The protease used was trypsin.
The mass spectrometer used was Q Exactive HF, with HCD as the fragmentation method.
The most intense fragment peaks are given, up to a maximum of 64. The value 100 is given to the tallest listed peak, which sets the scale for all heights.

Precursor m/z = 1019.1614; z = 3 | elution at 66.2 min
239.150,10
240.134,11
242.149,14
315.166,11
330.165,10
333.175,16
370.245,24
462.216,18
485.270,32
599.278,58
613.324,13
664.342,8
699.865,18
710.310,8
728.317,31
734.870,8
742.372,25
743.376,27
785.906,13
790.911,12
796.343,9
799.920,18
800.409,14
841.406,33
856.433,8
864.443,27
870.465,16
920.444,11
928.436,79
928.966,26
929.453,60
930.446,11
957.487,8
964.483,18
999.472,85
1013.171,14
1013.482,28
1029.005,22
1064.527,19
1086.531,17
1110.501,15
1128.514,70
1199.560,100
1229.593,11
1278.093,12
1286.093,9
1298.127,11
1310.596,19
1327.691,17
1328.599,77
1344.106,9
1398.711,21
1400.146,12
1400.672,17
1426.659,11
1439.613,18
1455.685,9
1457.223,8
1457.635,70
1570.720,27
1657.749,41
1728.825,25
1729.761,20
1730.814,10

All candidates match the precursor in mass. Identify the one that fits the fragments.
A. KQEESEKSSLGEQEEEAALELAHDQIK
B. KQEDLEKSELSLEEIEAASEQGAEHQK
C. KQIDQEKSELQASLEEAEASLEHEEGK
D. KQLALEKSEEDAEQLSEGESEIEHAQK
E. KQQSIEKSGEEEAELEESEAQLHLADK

C

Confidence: confident
Matched peaks: 239.150 b2-H2O | 240.134 b2-NH3 | 242.149 int(QI) | 315.166 y3-H2O | 330.165 int(SEL) | 333.175 y3 | 370.245 b3 | 462.216 y4 | 485.270 b4 | 599.278 y5 | 613.324 b5 | 664.342 b11^2 | 699.865 b12^2 | 710.310 y6-H2O | 728.317 y6 | 734.870 b13-NH3^2 | 742.372 b6 | 743.376 b13^2 | 790.911 b14-H2O^2 | 799.920 b14^2 | 841.406 y7 | 864.443 b15^2 | 870.465 b7 | 920.444 b16-NH3^2 | 928.436 y8 | 928.966 b16^2 | 957.487 b8 | 964.483 b17^2 | 999.472 y9 | 1013.171 p-H2O^3 | 1013.482 p-NH3^3 | 1029.005 b18^2 | 1064.527 b19^2 | 1086.531 b9 | 1110.501 y10-H2O | 1128.514 y10 | 1199.560 y11 | 1286.093 y23^2 | 1310.596 y12-H2O | 1327.691 b11 | 1328.599 y12 | 1398.711 b12 | 1400.146 y25^2 | 1426.659 b25^2 | 1439.613 y13-H2O | 1455.685 y26-NH3^2 | 1457.635 y13 | 1570.720 y14 | 1657.749 y15